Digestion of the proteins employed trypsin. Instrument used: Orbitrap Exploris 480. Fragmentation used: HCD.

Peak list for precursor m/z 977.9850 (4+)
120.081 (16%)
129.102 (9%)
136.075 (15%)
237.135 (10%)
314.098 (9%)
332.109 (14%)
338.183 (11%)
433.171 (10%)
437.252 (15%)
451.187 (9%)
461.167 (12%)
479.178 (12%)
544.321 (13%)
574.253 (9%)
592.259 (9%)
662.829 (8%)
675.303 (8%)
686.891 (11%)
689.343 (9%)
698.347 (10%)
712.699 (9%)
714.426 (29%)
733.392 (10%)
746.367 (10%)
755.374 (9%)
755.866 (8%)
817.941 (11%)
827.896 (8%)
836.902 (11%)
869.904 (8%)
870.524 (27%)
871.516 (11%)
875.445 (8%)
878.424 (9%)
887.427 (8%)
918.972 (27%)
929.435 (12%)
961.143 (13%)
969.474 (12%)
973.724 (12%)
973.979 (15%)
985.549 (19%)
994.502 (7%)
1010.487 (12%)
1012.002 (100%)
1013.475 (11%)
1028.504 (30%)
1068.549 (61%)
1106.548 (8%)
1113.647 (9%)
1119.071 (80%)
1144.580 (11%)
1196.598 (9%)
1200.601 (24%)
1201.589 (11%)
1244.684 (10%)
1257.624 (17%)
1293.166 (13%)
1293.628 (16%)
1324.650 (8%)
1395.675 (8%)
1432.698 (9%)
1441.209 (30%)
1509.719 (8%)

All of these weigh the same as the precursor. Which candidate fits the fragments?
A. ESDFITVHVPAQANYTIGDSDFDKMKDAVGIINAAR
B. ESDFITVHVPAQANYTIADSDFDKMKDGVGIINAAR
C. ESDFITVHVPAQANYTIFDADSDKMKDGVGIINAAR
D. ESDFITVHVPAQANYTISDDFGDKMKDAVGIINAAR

ESDFITVHVPAQANYTIADSDFDKMKDGVGIINAAR (B). Matched b and y ions: 26 for A, 34 for B, 31 for C and 26 for D.

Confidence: 99%
Assigned peaks:
- imm F, 120.081
- imm Y, 136.075
- internal VH, 237.135
- b3-H2O+, 314.098
- b3+, 332.109
- internal TVH, 338.183
- internal TVHV, 437.252
- b4-H2O+, 461.167
- b4+, 479.178
- y5+, 544.321
- b5-H2O+, 574.253
- b5+, 592.259
- b12++, 662.829
- b6-H2O+, 675.303
- y13++, 686.891
- b13-H2O++, 689.343
- b13++, 698.347
- y20+++, 712.699
- y7+, 714.426
- y21+++, 746.367
- b14++, 755.374
- y15++, 817.941
- b15-H2O++, 827.896
- b15++, 836.902
- y9+, 870.524
- y16++, 875.445
- b16-H2O++, 878.424
- b16++, 887.427
- y17++, 918.972
- b8+, 929.435
- y27+++, 961.143
- precursor-NH3++++, 973.724
- precursor-NH3++++ 13C, 973.979
- y10+, 985.549
- b9-H2O+, 1010.487
- y19++, 1012.002
- b9+, 1028.504
- y20++, 1068.549
- y31+++, 1106.548
- y11+, 1113.647
- y21++, 1119.071
- b11+, 1196.598
- y22++, 1200.601
- y12+, 1244.684
- y23++, 1257.624
- b12+, 1324.650
- b13+, 1395.675
- y27-NH3++, 1432.698
- y27++, 1441.209
- b14+, 1509.719